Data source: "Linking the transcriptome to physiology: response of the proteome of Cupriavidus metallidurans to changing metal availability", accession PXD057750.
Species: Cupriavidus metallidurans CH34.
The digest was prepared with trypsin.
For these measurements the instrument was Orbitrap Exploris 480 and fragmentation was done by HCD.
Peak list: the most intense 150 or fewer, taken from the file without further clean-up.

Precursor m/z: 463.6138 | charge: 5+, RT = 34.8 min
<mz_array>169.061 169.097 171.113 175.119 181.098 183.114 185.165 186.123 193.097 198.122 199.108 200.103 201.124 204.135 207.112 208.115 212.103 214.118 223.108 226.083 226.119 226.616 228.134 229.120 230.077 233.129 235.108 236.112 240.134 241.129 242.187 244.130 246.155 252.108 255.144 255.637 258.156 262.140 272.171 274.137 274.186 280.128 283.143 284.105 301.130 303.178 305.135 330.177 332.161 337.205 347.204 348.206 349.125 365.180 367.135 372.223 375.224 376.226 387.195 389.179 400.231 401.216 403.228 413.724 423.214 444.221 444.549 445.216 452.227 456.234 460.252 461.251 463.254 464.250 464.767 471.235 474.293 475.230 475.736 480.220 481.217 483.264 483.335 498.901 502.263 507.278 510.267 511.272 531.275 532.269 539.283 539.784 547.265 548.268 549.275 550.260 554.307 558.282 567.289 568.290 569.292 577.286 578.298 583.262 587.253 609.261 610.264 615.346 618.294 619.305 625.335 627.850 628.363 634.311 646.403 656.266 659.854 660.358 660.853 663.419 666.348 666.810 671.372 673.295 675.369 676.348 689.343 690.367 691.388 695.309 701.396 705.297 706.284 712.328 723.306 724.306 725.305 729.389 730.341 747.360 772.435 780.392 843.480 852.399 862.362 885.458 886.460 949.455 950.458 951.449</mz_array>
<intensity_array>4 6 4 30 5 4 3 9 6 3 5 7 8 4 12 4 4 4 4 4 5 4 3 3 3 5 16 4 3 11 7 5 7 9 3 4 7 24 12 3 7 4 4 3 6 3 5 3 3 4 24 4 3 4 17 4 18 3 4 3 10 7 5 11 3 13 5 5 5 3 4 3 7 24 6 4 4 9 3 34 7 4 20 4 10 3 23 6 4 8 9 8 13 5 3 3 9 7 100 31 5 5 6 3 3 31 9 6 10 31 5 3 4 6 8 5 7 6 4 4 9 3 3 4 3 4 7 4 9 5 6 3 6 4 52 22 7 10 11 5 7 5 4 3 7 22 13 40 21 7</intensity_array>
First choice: TREGNDFYHEM[+15.9949]KDSNVLDK
Confidence: near certain
Mods: oxidation on M11
Formula: C97H148N28O36S
Precursor mass error: -0.2 ppm
Matched intensity: 8%
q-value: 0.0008
Species: Cupriavidus metallidurans
Measured neutral mass: 2313.033 Da
Peak labels: b2-NH3 at 241.129; y2-H2O at 244.130; b2 at 258.156; y2 at 262.140; y3 at 375.224; y3 13C at 376.226; b3 at 387.195; b4 at 444.221; y11+++ at 444.549; y4 at 474.293; y12+++ at 498.901; b6-NH3 at 656.266; b6 at 673.295; y6 at 675.369
Probable co-eluting peptide: HNDLENVGYTAR (3+, m/z 463.56): y1 at 175.119; y2 at 246.155; b2 at 252.108; y3 at 347.204; b3 at 367.135; b4 at 480.220; y4 at 510.267; y5 at 567.289; b5 at 609.261; b6 at 723.306